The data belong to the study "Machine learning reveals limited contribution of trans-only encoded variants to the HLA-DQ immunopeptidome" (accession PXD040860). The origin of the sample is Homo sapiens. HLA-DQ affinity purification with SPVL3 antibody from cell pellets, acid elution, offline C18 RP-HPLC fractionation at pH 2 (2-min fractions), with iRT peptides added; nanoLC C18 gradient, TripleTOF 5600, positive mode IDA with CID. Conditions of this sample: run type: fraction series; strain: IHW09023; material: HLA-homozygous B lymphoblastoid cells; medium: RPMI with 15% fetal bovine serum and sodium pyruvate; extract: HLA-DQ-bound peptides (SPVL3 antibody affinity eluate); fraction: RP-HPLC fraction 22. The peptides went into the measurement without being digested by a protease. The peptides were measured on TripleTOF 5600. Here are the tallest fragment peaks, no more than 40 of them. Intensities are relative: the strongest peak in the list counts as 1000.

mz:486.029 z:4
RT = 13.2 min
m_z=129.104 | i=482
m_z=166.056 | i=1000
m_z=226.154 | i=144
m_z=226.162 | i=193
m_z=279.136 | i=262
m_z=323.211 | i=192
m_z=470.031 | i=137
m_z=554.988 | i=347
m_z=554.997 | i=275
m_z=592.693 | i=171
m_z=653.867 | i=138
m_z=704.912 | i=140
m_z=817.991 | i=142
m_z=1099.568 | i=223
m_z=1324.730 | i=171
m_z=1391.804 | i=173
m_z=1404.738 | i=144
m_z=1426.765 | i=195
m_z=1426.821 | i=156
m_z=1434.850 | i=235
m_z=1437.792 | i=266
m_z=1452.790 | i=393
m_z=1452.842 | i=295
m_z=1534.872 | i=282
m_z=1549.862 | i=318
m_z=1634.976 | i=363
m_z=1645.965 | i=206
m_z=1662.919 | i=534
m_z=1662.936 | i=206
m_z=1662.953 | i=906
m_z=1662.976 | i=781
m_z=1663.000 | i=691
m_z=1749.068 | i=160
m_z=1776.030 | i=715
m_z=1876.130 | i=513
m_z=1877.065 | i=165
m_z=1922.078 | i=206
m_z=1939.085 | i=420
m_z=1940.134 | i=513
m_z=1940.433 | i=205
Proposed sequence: KPPKPVSKMRMATPLLM(ox)
Match probability: 0.90
Bonds covered: 6 of 16
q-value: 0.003
Protein: HLA class II histocompatibility antigen gamma chain (CD74, P04233)
Position in protein: 99-115
Order not fixed by the main ion series: K1-P2, K4-T13
Explained peaks:
mz,ion
166.056,y1
226.154,b2
279.136,y2
323.211,b3
470.031,parent-CH4SO^4
554.988,b15^3
592.693,b16^3
1452.842,b13
1549.862,b14
1634.976,a15
1662.953,b15
1776.030,b16